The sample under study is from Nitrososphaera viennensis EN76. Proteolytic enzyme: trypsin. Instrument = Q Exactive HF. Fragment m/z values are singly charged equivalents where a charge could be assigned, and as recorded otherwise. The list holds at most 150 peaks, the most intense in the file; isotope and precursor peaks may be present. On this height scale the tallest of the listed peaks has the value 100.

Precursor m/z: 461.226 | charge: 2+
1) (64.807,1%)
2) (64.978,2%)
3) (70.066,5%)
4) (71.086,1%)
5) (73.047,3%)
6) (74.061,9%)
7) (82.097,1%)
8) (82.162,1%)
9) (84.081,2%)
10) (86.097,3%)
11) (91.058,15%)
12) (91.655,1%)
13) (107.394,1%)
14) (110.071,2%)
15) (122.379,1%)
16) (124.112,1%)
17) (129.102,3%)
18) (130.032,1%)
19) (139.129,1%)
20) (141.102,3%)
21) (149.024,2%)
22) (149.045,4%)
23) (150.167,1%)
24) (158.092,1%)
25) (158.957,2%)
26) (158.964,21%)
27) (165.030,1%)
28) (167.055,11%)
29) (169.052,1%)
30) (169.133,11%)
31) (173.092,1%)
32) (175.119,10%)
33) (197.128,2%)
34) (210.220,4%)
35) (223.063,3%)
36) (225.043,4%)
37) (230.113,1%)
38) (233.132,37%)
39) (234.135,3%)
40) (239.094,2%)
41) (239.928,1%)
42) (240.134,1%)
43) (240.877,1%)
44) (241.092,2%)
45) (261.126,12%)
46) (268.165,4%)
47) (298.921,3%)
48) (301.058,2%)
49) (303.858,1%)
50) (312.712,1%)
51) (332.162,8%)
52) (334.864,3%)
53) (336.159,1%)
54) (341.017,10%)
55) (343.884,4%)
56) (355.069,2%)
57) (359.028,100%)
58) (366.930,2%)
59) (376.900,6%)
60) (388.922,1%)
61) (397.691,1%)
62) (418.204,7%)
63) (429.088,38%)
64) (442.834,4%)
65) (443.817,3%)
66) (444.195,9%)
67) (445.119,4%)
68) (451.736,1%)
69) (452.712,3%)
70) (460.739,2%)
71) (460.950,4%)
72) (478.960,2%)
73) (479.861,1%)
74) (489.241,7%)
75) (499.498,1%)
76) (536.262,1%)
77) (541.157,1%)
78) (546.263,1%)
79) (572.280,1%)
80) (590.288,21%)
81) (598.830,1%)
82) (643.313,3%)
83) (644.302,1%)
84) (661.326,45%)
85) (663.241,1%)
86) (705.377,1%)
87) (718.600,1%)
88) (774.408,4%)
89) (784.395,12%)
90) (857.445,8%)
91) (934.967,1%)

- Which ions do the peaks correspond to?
  175.119 -> y1 +R, 418.204 -> y4 +GAD, 489.241 -> y5 +A, 590.288 -> y6 +T, 661.326 -> y7 +A, 774.408 -> y8 +I, 261.126 -> b2 +M(+15.99)I, 332.162 -> b3 +A, 158.092 -> y1-NH3, 572.280 -> y6-H2O, 643.313 -> y7-H2O, 644.302 -> y7-NH3, 197.128 -> b2-CH4SO, 268.165 -> b3-CH4SO, 233.132 -> a2, 452.712 -> parent-NH3 2+, 230.113 -> internal-TAG, 74.061 -> T immonium, 86.097 -> L/I immonium, 234.135 -> a2 isotope

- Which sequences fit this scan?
  M(+15.99)IATAGADR
Conf.: 0.99

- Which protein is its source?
  50S ribosomal protein L10e (rpl10e, A0A060HGS7), residues 95 to 103.